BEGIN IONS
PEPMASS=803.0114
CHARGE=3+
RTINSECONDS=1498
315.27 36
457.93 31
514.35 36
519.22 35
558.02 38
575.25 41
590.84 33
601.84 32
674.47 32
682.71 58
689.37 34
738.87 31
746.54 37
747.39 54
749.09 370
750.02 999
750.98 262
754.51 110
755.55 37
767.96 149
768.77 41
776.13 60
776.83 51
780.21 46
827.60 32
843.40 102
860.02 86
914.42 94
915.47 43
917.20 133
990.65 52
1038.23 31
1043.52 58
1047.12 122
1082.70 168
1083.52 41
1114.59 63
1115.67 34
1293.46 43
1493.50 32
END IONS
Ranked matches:
1) NSNC[Carbamidomethyl]VNC[Carbamidomethyl]GNC[Carbamidomethyl]IAEC[Carbamidomethyl]PTGALAPK [probable]
Modified residues: carbamidomethylation on C4, carbamidomethylation on C7, carbamidomethylation on C10 and carbamidomethylation on C14; Formula: C94H155N31O35S4; Calculated mass: 2406.0185 Da; Error: -2.5 ppm; Share of listed intensity explained: 37%; Bond coverage: 9 of 21; Observed mass: 2406.012 Da; Residues whose order the peaks leave open: N1-V5, C7-I11, P15-A18, P21-K22
What each peak is: 315.27 y3; 457.93 y9 2+; 558.02 y11 2+; 575.25 b5; 682.71 b12 2+; 689.37 b6; 747.39 b13 2+; 754.51 y8; 755.55 y8 iso1; 827.60 b14 2+; 860.02 y16 2+; 914.42 y9; 915.47 y9 iso1; 917.20 y17 2+; 990.65 b18 2+; 1043.52 y10; 1047.12 b19 2+; 1082.70 b20 2+; 1114.59 y11; 1115.67 y11 iso1; 1293.46 b11; 1493.50 b13

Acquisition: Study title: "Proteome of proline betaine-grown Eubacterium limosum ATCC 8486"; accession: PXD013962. Organism of origin: Eubacterium limosum. Enzyme: trypsin. Run on Orbitrap Fusion. MS2 resolution: low (0.5 m/z tolerance).